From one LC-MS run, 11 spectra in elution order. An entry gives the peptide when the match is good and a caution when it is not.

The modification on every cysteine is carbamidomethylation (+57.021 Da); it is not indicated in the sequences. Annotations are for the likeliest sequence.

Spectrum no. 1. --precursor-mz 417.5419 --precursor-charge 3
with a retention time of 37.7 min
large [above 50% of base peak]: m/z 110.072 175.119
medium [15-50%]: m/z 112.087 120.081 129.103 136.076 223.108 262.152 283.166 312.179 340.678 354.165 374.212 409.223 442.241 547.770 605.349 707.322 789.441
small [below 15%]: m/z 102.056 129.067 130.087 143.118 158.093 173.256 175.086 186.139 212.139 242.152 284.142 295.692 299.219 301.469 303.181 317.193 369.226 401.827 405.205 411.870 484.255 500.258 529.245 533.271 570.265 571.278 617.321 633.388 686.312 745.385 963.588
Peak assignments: 175.119 y1 +R; 262.152 y2 +S; 409.223 y3 +F; 283.166 y4^2 +R; 340.678 y5^2 +D; 405.205 y6^2 +E; 547.770 y9^2 +GLD; 442.241 b4; 571.278 b5 +E; 686.312 b6 +D; 158.093 y1-NH3; 299.219 a3; 411.870 precursor-NH3^3; 102.056 E immonium; 112.087 R-NH3 immonium; 120.081 F immonium
Peptide: RGLDEDRFSR
Est. probability: 90%
Molecular formula: C51H83N19O18; Calculated monoisotopic mass: 1249.6163 Da; Matched intensity: 40%; Bond coverage: 7 of 9; Observed mass: 1249.604 Da; Order not shown by the fragments: G2-D4

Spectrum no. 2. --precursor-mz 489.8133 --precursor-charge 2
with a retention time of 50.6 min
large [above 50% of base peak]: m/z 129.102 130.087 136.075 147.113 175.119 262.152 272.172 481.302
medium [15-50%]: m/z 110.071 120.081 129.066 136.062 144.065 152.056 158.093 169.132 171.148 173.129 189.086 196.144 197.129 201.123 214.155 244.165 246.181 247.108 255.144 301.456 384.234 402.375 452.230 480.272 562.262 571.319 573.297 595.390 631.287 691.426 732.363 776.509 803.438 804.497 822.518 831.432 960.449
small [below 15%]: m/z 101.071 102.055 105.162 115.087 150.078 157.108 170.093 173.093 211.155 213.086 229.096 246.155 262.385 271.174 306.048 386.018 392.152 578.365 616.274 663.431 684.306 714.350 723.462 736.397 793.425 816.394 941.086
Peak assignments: 175.119 y1 +R; 595.390 y5; 723.462 y6 +Q; 822.518 y7 +V; 384.234 b3 +RVQ; 691.426 b6 +PPL; 804.497 b7 +L; 157.108 y1-H2O; 158.093 y1-NH3; 271.174 y2-NH3; 578.365 y5-NH3; 663.431 a6; 776.509 a7; 481.302 precursor-NH3^2; 101.071 Q immonium
Peptide: RVQPPLLR
Est. probability: 99%
Molecular formula: C44H79N15O10; Calculated monoisotopic mass: 977.6134 Da; Matched intensity: 23%; Bond coverage: 5 of 7; Observed mass: 977.612 Da; Order not shown by the fragments: P4-L6

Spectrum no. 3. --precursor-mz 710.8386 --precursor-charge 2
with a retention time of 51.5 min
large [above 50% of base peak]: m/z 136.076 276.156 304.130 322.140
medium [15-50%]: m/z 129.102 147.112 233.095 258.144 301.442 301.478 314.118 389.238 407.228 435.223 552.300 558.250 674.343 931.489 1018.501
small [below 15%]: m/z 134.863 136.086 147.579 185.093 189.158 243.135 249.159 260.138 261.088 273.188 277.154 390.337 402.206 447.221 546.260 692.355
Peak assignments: 147.112 y1 +K; 447.221 y4 +DNA; 674.343 y6 +VQ; 931.489 y9 +SAV; 1018.501 y10 +S; 261.088 b2 +EM; 129.102 y1-H2O; 558.250 y5-NH3; 314.118 b3-H2O; 233.095 a2; 304.130 a3; 258.144 internal SAV
Peptide: EMAASSAVVQDNAK
Est. probability: 90%
Molecular formula: C57H97N17O23S; Calculated monoisotopic mass: 1419.6664 Da; Matched intensity: 40%; Bond coverage: 6 of 13; Observed mass: 1419.663 Da; Order not shown by the fragments: E1-M2, S6-V8, V9-Q10, D11-A13

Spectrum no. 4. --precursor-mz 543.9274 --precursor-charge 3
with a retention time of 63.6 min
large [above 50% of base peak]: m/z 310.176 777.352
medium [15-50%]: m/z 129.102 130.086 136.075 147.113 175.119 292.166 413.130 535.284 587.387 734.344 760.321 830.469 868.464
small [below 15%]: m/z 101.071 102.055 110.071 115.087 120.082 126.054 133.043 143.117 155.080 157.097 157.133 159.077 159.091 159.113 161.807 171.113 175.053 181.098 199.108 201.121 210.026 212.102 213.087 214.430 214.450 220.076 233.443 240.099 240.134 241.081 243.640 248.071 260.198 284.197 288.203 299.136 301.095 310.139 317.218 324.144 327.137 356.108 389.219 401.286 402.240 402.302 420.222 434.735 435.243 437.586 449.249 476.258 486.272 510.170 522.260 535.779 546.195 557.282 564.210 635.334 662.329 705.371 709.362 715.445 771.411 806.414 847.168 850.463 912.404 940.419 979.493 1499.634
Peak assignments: 147.113 y1 +K; 420.222 y3 +WS; 557.282 y4 +H; 771.411 y6 +TI; 868.464 y7 +P; 434.735 y7^2; 248.071 b2 +CS; 564.210 b6; 129.102 y1-H2O; 130.086 y1-NH3; 850.463 y7-H2O; 476.258 y8-H2O^2; 301.095 b3-H2O; 546.195 b6-H2O; 133.043 a1; 220.076 a2; 449.249 internal PTIH; 110.071 H immonium; 159.091 W immonium
Peptide: CSATGSPTPTIHWSK
Est. probability: 99%
Molecular formula: C70H108N20O23S; Calculated monoisotopic mass: 1628.7617 Da; Matched intensity: 28%; Bond coverage: 7 of 14; Observed mass: 1628.760 Da; Order not shown by the fragments: C1-S2, A3-S6, P7-T8, T10-I11, W13-S14

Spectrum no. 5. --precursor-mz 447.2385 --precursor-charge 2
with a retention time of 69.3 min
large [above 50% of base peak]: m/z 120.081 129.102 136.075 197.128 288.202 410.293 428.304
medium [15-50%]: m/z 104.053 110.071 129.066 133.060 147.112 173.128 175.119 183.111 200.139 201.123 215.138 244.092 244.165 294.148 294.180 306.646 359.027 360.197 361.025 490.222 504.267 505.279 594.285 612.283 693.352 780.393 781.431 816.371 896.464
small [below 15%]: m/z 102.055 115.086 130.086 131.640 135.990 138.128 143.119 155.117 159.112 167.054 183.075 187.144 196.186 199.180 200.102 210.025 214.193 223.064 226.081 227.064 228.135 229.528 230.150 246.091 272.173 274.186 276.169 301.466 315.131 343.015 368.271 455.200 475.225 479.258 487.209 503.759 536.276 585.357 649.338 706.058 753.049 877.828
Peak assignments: 147.112 y1 +K; 294.180 y2 +F; 479.258 y4 +NA; 594.285 y5 +D; 693.352 y6 +V; 201.123 b2 +LS; 129.102 y1-H2O; 130.086 y1-NH3; 276.169 y2-H2O; 183.111 b2-H2O; 173.128 a2; 120.081 F immonium
Peptide: LSVDNAFK
Est. probability: 99%
Molecular formula: C40H64N10O13; Calculated monoisotopic mass: 892.4654 Da; Matched intensity: 21%; Bond coverage: 5 of 7; Observed mass: 892.462 Da; Order not shown by the fragments: L1-S2, N5-A6

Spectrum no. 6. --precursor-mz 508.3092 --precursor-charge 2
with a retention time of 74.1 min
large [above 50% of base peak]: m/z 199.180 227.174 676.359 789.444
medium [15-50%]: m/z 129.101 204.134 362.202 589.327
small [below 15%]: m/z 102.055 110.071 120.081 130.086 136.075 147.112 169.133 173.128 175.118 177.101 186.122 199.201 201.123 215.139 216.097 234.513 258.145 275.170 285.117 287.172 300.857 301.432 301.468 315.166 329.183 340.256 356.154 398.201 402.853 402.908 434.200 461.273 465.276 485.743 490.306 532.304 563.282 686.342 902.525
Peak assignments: 147.112 y1 +K; 204.134 y2 +G; 275.170 y3 +A; 362.202 y4 +S; 461.273 y5 +V; 532.304 y6 +A; 589.327 y7 +G; 676.359 y8 +S; 789.444 y9 +L; 902.525 y10 +L; 227.174 b2 +LL; 340.256 b3 +L; 129.101 y1-H2O; 130.086 y1-NH3; 186.122 y2-H2O; 258.145 y3-NH3; 199.180 a2; 173.128 internal LS-CO; 201.123 internal LS; 216.097 internal SGA; 315.166 internal SGAV; 329.183 internal LSGA
Peptide: LLLSGAVSAGK
Est. probability: 99%
Molecular formula: C45H82N12O14; Calculated monoisotopic mass: 1014.6073 Da; Matched intensity: 76%; Bond coverage: 10 of 10; Observed mass: 1014.604 Da; Order not shown by the fragments: none

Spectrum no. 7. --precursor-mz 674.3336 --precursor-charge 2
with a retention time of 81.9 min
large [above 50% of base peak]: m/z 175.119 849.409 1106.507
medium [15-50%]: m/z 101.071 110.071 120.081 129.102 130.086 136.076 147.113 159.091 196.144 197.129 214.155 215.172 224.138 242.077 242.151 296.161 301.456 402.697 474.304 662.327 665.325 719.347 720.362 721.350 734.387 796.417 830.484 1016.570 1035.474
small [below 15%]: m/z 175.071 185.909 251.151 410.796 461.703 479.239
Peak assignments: 175.119 y1 +R; 474.304 y4 +ISV; 734.387 y6 +ME; 849.409 y7 +D; 1035.474 y9 +GE; 1106.507 y10 +A; 242.151 b2 +QL; 224.138 b2-H2O; 296.161 b3-NH3; 101.071 a1; 214.155 a2; 665.325 precursor-H2O^2
Peptide: QLAGEDMEISVR
Est. probability: 99%
Molecular formula: C55H94N16O21S; Calculated monoisotopic mass: 1346.6500 Da; Matched intensity: 44%; Bond coverage: 6 of 11; Observed mass: 1346.653 Da; Order not shown by the fragments: Q1-L2, G4-E5, M7-E8, I9-V11

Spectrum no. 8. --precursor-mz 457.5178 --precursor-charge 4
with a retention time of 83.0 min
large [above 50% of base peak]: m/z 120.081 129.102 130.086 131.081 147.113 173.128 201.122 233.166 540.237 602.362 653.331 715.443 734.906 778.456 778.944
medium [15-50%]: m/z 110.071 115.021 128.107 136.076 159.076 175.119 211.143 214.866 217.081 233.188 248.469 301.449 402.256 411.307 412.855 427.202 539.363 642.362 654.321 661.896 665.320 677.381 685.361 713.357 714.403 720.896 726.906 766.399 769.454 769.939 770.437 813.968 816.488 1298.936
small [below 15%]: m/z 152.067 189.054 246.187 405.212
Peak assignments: 147.113 y1 +K; 173.128 y3^2 +VV; 539.363 y9^2; 778.456 y13^2; 813.968 y14^2 +A; 201.122 b2 +IS; 685.361 b12^2; 129.102 y1-H2O; 130.086 y1-NH3; 661.896 y11-NH3^2; 769.939 y13-NH3^2; 120.081 F immonium; 770.437 y13-NH3^2 iso1
Peptide: ISASEFDRPLRPIVVK
Est. probability: 90%
Molecular formula: C83H139N23O23; Calculated monoisotopic mass: 1826.0414 Da; Matched intensity: 35%; Bond coverage: 6 of 15; Observed mass: 1826.042 Da; Order not shown by the fragments: I1-S2, S4-D7, R8-P12

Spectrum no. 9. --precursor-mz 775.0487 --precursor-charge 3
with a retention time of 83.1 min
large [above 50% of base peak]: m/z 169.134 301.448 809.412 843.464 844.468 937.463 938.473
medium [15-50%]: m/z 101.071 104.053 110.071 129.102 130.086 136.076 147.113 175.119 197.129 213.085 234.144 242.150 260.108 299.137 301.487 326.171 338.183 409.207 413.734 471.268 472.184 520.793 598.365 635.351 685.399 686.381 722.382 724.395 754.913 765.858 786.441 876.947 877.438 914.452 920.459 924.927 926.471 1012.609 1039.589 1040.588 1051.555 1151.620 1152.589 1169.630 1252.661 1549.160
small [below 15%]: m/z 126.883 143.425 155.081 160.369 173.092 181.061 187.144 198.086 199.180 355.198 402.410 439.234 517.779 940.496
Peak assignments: 147.113 y1 +K; 234.144 y2 +S; 686.381 y12^2; 754.913 y13^2 +H; 876.947 y15^2 +DE; 926.471 y16^2 +V; 213.085 b2 +(pyro)-QT; 472.184 b4 +MQ; 924.927 b16^2; 129.102 y1-H2O; 130.086 y1-NH3; 101.071 Q immonium; 104.053 M immonium; 110.071 H immonium
Peptide: (pyro)-QTMQVDEHARPQTTLEQLSK
Est. probability: 90%
Molecular formula: C97H159N29O35S; Calculated monoisotopic mass: 2322.1274 Da; Matched intensity: 17%; Bond coverage: 8 of 19; Observed mass: 2322.124 Da; Order not shown by the fragments: Q1-T2, M3-Q4, D6-E7, A9-E16, Q17-L18
Probably co-isolated: RVVSGVSTGPVETLQSSPVTYR, 3+, precursor 773.75. Ions: 175.119 y1; 338.183 y2; 598.365 b6; 635.351 y5; 685.399 b7; 722.382 y6; 786.441 b8; 809.412 y7; 843.464 b9; 1039.589 b11

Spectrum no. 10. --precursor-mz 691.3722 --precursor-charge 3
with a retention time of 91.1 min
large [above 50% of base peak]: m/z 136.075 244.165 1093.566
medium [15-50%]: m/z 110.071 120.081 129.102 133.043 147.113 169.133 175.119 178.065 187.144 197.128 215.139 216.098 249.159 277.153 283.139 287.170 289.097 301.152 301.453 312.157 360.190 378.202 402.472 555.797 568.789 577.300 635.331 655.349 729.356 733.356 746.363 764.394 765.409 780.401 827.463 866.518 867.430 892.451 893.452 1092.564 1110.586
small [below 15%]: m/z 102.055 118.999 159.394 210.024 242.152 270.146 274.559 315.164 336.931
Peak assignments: nothing assigned
Peptide: unidentified
Observed mass: 2071.095 Da

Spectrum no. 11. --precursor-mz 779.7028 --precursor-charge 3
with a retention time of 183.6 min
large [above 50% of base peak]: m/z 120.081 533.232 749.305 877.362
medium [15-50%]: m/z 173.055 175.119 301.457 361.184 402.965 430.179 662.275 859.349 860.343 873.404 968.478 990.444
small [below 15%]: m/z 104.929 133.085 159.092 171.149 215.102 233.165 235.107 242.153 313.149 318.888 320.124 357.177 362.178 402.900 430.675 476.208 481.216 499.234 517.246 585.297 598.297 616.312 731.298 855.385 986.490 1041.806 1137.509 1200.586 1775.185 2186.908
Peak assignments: 175.119 y1 +R; 361.184 y3 +AD; 476.208 y4 +D; 533.232 y5 +G; 662.275 y6 +E; 749.305 y7 +S; 877.362 y8 +Q; 990.444 y9 +I; 1137.509 y10 +F; 517.246 b5; 616.312 b6 +V; 873.404 b8 +QE; 986.490 b9 +I; 1200.586 b11 +VD; 731.298 y7-H2O; 859.349 y8-H2O; 860.343 y8-NH3; 430.179 y8-H2O^2; 430.675 y8-NH3^2; 313.149 b4-H2O; 499.234 b5-H2O; 598.297 b6-H2O; 855.385 b8-H2O; 968.478 b9-H2O; 173.055 internal GD; 215.102 internal VD; 357.177 internal VQE; 120.081 F immonium; 159.092 W immonium
Peptide: AGTTWVQEIVDFIQSEGDADR
Est. probability: 99%
Molecular formula: C101H153N27O37; Calculated monoisotopic mass: 2336.0921 Da; Matched intensity: 80%; Bond coverage: 13 of 20; Observed mass: 2336.087 Da; Order not shown by the fragments: A1-W5, Q7-E8, V10-D11, A19-D20

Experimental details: The origin of the sample is Sus scrofa domesticus. The proteins had been digested by trypsin. For these measurements the instrument was Q Exactive HF and fragmentation was done by HCD.